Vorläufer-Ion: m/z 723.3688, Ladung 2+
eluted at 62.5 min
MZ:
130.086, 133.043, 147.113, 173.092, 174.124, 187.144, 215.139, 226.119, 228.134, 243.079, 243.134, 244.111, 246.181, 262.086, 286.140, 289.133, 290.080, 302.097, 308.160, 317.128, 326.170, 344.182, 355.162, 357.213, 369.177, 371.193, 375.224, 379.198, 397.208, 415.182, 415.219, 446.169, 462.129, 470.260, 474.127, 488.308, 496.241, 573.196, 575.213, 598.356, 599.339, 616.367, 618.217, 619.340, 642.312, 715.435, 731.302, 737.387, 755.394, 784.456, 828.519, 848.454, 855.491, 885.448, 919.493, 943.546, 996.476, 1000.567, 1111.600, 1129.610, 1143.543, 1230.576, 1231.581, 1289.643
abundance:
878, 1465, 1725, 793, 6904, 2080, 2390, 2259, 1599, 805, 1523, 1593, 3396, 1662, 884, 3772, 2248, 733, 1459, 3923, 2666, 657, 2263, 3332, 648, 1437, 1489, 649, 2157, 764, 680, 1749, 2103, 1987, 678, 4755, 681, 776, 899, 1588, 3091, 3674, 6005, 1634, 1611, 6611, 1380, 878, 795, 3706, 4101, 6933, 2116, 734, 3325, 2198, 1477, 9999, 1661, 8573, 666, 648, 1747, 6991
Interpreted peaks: y1-17 130.086 | imm C(cam) 133.043 | y1 147.113 | internal LE-28 215.139 | internal VQ 228.134 | internal LE 243.134 | y2 246.181 | internal C(cam)E-28 262.086 | internal GDI 286.140 | a2 289.133 | internal C(cam)E 290.080 | internal EGD 302.097 | b2 317.128 | y3-18 357.213 | internal QLE 371.193 | y3 375.224 | internal EGDI 415.182 | b3 446.169 | internal C(cam)EGD 462.129 | internal VQLE 470.260 | y4 488.308 | y5-18 598.356 | y5-17 599.339 | y5 616.367 | b5 618.217 | y6 715.435 | b6 731.302 | y7 828.519 | y8 943.546 | y9 1000.567 | y10-18 1111.600 | y10 1129.610 | y11 1289.643
Candidates, best first:
- (cam)-VC(cam)EGDIVQLEVK - 0.90
Modifications: carbamidomethylation on the N-terminus and carbamidomethylation on C2 | Calculated monoisotopic mass: 1444.7232 Da | Precursor mass error: -0.1 ppm | Explained intensity: 64% | Bonds covered: 11 of 11 | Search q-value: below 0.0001 | Protein: Titin (Ttn, A2ASS6) | Location: 2373-2384 | Organism: Mus musculus | Observed mass: 1444.723 Da

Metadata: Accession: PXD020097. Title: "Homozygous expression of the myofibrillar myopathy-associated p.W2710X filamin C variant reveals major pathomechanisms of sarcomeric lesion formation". This sample is of Mus musculus origin. Enzyme used for proteolysis: trypsin. MS used: Q Exactive.